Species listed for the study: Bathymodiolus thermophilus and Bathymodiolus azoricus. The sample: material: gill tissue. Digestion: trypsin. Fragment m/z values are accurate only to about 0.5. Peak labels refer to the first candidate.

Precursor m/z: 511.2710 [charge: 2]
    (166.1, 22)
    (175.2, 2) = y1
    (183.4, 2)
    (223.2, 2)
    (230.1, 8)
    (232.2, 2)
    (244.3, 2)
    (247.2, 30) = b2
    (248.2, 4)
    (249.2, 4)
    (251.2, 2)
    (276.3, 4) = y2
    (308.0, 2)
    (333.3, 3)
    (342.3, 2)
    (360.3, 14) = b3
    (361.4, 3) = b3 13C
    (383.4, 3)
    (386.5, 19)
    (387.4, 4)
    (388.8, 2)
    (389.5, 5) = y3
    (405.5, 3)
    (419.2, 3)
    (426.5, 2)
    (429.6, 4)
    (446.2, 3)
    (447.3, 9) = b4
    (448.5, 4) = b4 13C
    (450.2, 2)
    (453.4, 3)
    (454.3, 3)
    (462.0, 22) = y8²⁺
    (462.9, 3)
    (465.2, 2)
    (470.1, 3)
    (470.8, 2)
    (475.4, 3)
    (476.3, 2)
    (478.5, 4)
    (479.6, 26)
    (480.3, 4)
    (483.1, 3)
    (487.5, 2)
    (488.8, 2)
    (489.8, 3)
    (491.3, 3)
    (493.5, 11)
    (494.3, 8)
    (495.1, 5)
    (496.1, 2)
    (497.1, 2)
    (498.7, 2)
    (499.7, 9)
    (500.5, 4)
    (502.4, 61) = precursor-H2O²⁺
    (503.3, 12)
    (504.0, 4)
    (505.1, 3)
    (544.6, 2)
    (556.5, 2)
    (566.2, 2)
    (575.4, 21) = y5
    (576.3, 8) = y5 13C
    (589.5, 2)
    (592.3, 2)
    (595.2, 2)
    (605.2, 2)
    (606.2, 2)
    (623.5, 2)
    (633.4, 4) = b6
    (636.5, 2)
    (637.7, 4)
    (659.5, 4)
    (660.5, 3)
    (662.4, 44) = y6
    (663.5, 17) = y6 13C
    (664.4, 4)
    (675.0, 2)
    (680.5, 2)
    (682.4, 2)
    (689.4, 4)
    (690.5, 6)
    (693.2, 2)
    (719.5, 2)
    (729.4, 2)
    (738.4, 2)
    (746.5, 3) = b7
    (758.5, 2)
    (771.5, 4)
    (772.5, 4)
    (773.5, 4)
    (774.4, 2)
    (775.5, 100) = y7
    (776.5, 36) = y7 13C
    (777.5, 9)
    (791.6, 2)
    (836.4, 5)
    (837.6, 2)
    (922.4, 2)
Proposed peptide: VM(ox)LSGEITR
Probability: 99%
Formula: C42H76N12O15S
Theoretical neutral mass: 1020.5274 Da
Precursor mass error: +0.1 ppm
Backbone bonds with an ion: 7 of 8
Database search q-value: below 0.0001
Order not shown by the fragments: G5-E6